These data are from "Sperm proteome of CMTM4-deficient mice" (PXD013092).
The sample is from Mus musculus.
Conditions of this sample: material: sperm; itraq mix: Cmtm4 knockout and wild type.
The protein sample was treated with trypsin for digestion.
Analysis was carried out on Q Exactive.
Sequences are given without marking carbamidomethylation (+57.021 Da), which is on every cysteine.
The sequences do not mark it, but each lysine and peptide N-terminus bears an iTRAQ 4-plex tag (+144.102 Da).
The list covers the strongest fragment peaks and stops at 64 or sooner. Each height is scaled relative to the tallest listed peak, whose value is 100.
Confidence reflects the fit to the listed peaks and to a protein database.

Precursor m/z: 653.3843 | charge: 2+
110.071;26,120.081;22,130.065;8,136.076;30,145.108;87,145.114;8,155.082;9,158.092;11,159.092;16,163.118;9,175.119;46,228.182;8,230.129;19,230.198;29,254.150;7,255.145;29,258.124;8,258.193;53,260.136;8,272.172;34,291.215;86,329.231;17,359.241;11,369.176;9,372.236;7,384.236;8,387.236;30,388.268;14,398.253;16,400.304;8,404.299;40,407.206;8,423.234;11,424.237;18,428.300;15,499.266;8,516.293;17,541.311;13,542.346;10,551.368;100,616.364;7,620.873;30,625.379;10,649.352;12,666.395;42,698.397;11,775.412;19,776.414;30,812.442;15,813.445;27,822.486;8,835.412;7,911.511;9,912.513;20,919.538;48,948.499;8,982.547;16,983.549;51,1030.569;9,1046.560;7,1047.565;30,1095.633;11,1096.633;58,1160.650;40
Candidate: IEPGVN[Deamidated]FLK, very high
PTMs: deamidation on N6
Elemental formula: C56[13C]6H100N12[15N]2O16
Mass error: -3.3 ppm
Explained intensity: 41%
Backbone bonds with an ion: 8 of 8
Protein: Vesicular integral-membrane protein VIP36 (Lman2, Q9DBH5)
Residues: 294-302
Species: Mus musculus
Fragment annotation: y1 (291.215), y2 (404.299), y3 (551.368), y4 (666.395), y6 (822.486), y7 (919.538), b1 (258.193), b2 (387.236), b4 (541.311), y8-H2O (1030.569), a1 (230.198), a2 (359.241), int(PGV) (254.150), int(PGVN[Deamidated]) (369.176), imm. F (120.081), whole tag (145.108)